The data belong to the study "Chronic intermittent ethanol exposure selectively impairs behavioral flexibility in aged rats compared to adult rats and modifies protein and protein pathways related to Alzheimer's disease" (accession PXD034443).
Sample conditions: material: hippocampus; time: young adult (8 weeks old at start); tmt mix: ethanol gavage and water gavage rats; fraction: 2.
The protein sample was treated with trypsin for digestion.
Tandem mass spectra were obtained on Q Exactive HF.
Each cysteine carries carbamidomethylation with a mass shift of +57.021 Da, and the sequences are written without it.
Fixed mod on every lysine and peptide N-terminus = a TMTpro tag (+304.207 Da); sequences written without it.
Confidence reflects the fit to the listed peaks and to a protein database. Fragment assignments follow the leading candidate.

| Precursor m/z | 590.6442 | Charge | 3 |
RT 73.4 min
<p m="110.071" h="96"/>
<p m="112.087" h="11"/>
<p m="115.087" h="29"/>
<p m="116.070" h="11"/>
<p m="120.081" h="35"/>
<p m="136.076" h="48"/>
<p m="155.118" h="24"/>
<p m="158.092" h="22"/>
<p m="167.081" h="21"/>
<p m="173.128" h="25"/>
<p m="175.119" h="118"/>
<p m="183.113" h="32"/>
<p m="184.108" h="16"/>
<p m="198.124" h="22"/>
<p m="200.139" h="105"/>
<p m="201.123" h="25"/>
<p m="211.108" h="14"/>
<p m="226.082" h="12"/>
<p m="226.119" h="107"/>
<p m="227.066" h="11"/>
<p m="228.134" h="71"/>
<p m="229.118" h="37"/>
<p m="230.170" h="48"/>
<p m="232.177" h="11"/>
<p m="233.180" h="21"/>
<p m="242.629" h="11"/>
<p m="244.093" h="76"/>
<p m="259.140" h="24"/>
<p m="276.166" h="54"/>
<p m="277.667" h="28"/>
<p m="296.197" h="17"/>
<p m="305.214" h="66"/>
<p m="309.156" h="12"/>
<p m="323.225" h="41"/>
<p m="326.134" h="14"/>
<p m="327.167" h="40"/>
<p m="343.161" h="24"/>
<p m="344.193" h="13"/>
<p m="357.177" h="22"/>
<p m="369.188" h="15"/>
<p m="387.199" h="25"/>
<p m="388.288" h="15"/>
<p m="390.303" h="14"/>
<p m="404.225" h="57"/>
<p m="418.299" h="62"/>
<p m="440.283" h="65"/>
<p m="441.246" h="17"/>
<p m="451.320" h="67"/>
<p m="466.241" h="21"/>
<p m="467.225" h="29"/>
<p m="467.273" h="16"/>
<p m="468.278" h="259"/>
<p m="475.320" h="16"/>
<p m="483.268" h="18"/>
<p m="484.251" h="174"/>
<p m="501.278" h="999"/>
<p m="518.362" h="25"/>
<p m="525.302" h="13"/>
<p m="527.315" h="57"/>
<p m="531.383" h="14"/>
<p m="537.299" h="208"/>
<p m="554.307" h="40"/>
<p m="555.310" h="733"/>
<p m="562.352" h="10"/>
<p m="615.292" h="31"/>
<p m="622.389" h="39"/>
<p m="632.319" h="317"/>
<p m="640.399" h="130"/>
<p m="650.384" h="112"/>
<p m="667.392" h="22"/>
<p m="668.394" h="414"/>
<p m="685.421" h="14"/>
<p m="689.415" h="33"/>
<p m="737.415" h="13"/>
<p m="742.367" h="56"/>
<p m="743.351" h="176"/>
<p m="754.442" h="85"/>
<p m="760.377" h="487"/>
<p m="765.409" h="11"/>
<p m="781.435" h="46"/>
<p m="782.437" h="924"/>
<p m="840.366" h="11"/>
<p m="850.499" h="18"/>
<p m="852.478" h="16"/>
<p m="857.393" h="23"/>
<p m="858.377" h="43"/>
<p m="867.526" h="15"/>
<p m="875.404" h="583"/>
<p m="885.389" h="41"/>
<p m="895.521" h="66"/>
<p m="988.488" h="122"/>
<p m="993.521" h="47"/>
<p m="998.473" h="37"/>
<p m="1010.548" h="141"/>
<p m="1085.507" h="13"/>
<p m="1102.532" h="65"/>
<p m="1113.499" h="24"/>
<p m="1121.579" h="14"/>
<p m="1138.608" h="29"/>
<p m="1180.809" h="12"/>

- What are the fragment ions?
  - 175.119: y1
- 276.166: y2
- 404.225: y3
- 501.278: y4
- 632.319: y5
- 760.377: y6
- 875.404: y7
- 988.488: y8
- 1102.532: y9
- 468.278: b1
- 555.310: b2
- 668.394: b3
- 782.437: b4
- 895.521: b5
- 1010.548: b6
- 1138.608: b7
- 158.092: y1-NH3
- 259.140: y2-NH3
- 387.199: y3-NH3
- 483.268: y4-H2O
- 484.251: y4-NH3
- 242.629: y4-NH3++
- 615.292: y5-NH3
- 742.367: y6-H2O
- 743.351: y6-NH3
- 857.393: y7-H2O
- 858.377: y7-NH3
- 1085.507: y9-NH3
- 537.299: b2-H2O
- 650.384: b3-H2O
- 765.409: b4-NH3
- 993.521: b6-NH3
- 1121.579: b7-NH3
- 440.283: a1
- 527.315: a2
- 640.399: a3
- 754.442: a4
- 867.526: a5
- 173.128: internal SI-CO
- 183.113: internal SI-H2O
- 198.124: internal PQ-CO
- 200.139: internal IN-CO
- 201.123: internal SI
- 226.119: internal PQ
- 228.134: internal IN
- 229.118: internal ID
- 244.093: internal DQ
- 309.156: internal PQT-H2O
- 327.167: internal PQT
- 343.161: internal NID
- 357.177: internal IDQ
- 112.087: imm(R-NH3)
- 136.076: imm(Y)
- 305.214: tag ion

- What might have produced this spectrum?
  YSINIDQMPQTR (prob. 0.99)

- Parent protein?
  Adhesion G protein-coupled receptor B1 (Adgrb1, C0HL12), residues 1359 to 1370 (not unique: other genes encoding it, 1).

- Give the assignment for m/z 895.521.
  What appears at m/z 895.521 is b5, namely the first 5 residues (YSINI), charge 1+.

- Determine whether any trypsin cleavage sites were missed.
  It has none.